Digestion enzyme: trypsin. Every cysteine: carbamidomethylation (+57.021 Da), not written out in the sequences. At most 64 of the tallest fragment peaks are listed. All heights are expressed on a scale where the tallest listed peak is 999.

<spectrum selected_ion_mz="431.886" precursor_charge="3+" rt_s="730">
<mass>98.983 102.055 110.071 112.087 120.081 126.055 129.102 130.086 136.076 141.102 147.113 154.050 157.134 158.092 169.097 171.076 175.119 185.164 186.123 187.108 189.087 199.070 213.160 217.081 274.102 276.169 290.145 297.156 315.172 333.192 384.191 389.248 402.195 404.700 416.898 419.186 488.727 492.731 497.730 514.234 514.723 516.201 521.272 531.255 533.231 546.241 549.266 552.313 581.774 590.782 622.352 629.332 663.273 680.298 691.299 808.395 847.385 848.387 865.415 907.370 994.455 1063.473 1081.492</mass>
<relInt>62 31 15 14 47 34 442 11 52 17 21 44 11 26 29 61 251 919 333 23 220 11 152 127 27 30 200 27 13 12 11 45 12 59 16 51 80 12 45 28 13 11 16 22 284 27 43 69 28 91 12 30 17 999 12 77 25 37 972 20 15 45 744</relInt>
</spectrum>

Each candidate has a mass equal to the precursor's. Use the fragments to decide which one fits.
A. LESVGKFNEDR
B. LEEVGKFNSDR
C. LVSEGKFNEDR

C
In terms of matched b and y ions, the counts are 9 for A, 3 for B and 13 for C.

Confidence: 0.99
Peak identities: imm. E 102.055, imm. R-NH3 112.087, imm. F 120.081, y1-NH3 158.092, int. VS-H2O 169.097, y1 175.119, a2 185.164, int. GK 186.123, int. VS 187.108, int. SE-CO 189.087, int. SE-H2O 199.070, b2 213.160, int. SE 217.081, int. SEG 274.102, int. KF 276.169, y2 290.145, int. GKF 333.192, int. SEGK 402.195, y6²⁺ 404.700, y3 419.186, y8-H2O²⁺ 488.727, y8²⁺ 497.730, y4-NH3 516.201, y4 533.231, y10-H2O²⁺ 581.774, y10²⁺ 590.782, y5-NH3 663.273, y5 680.298, y6 808.395, y7-NH3 848.387, y7 865.415, y8 994.455, y9-H2O 1063.473, y9 1081.492